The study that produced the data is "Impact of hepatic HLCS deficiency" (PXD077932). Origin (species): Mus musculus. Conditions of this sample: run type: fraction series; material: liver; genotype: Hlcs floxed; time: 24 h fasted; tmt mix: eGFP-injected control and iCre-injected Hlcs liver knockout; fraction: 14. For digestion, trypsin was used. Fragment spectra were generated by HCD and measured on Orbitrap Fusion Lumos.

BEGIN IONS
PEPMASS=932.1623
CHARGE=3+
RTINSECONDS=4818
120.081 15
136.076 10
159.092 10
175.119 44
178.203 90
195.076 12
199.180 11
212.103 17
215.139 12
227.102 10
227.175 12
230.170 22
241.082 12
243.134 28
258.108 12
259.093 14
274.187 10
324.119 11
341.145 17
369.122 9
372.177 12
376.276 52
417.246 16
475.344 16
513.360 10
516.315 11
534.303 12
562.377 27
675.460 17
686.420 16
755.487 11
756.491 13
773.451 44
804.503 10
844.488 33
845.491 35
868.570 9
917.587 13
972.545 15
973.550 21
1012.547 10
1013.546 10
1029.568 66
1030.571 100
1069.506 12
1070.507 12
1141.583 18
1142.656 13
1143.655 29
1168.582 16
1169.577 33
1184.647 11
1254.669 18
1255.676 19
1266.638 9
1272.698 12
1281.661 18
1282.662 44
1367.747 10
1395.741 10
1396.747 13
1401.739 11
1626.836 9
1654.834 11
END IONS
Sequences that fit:
1. NPEWGLRDTVLLEELGQASGLVLER (0.99)
Calculated mass: 2793.4661 Da | Error: -0.4 ppm | Share of listed intensity explained: 38% | Backbone bonds with an ion: 14 of 24 | Residues the ladder does not order: N1-P2, W4-T9, L12-E14, G20-L21, L23-E24
Fragment matches: imm(W) 159.09, y1+ 175.12, b2-NH3+ 195.08, b2+ 212.10, b3-NH3+ 324.12, b3+ 341.15, internal LEE 372.18, y3+ 417.25, y4+ 516.32, y6+ 686.42, y7+ 773.45, y8+ 844.49, y8+ M+1 845.49, y9+ 972.55, y10-NH3+ 1012.55, y10-NH3+ M+1 1013.55, y10+ 1029.57, b9+ 1069.51, b9+ M+1 1070.51, y11+ 1142.66, b10+ 1168.58, y12-NH3+ 1254.67, y12-NH3+ M+1 1255.68, b11+ 1281.66